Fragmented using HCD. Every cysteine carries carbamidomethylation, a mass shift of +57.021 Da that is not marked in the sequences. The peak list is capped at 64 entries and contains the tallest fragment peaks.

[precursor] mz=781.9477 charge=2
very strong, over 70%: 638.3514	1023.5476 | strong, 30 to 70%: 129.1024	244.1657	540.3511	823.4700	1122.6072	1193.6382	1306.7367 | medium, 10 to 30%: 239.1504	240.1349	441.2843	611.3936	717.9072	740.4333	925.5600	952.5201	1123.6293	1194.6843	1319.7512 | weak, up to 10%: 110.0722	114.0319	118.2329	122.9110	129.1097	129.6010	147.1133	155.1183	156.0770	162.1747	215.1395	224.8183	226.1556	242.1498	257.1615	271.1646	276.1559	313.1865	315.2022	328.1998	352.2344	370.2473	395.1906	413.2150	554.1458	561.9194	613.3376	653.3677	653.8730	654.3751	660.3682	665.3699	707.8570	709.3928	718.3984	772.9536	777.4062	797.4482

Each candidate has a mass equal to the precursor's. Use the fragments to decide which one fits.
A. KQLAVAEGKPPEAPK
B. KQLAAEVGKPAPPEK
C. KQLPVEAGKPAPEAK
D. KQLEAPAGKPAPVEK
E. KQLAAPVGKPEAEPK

Selected: A, KQLAVAEGKPPEAPK.

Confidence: 99%
Marked peaks: y(6) (638.3514); y(10) (1023.5476); y(11) (1122.6072); y(1)-H2O (129.1024); y(2) (244.1657); y(13) (1306.7367); y(12) (1193.6382); y(8) (823.4700); b(5) (540.3511); b(13) (1319.7512); y(9) (952.5201); b(4) (441.2843); b(9) (925.5600); b(2)-NH3 (240.1349); b(6) (611.3936); b(2)-H2O (239.1504); b(7) (740.4333); y(14) 2+ (717.9072); int QL (242.1498); b(13) 2+ (660.3682); b(3) (370.2473); int PPEA (395.1906); y(3) (315.2022); precursor-H2O 2+ (772.9536); int QLA (313.1865); b(2) (257.1615); b(8) (797.4482); y(13) 2+ 13C (654.3751); y(14)-NH3 2+ (709.3928); b(3)-H2O (352.2344); y(13) 2+ (653.8730); y(2)-H2O (226.1556); y(1) (147.1133)